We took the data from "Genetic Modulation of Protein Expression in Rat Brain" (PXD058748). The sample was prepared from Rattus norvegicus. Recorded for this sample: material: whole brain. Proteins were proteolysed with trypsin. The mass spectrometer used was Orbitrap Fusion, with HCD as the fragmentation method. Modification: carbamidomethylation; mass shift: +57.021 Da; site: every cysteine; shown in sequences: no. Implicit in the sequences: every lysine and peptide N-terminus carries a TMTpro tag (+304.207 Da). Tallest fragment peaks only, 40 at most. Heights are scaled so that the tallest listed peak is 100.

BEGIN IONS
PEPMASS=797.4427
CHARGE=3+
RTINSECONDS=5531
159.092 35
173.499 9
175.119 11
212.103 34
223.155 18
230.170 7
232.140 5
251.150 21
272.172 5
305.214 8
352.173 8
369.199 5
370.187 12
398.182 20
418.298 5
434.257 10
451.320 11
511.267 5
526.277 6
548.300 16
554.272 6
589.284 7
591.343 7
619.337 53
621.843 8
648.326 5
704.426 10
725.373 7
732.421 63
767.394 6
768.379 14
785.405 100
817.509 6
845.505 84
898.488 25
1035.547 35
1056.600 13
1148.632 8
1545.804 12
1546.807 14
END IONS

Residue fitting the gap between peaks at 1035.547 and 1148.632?
The match is leucine or isoleucine (L/I): gap 113.085, residue mass 113.084.

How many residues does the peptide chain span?
It has 18 residues.

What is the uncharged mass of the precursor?
Neutral mass: 2389.306 Da; formula: (m/z − 1.00728) × 3.

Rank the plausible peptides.
ENALLPNWLHLPVGYHGR
How sure: very strong, 99%

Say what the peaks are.
y1 175.119; y2 232.140; y3 369.199; y5 589.284; y7 785.405; y8 898.488; y9 1035.547; y10 1148.632; y13 1545.804; b1 434.257; b2 548.300; b3 619.337; b4 732.421; b5 845.505; b7 1056.600; y3-NH3 352.173; y7-NH3 768.379; a3 591.343; a4 704.426; a5 817.509; internal PN 212.103; internal LH-CO 223.155; internal LH 251.150; internal PNW 398.182; internal LPNW 511.267; internal PVGYH 554.272; internal PNWLH 648.326; W immonium 159.092; whole tag 305.214; y13 13C 1546.807

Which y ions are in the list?
y1, y2, y3, y5, y7, y8, y9, y10 and y13.

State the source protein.
Fumarylacetoacetase (Fah, P25093), residues 145 to 162.

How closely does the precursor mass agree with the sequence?
Error in ppm: +3.5 (calculated m/z 797.4399).

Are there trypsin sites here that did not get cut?
Missed cleavages: none.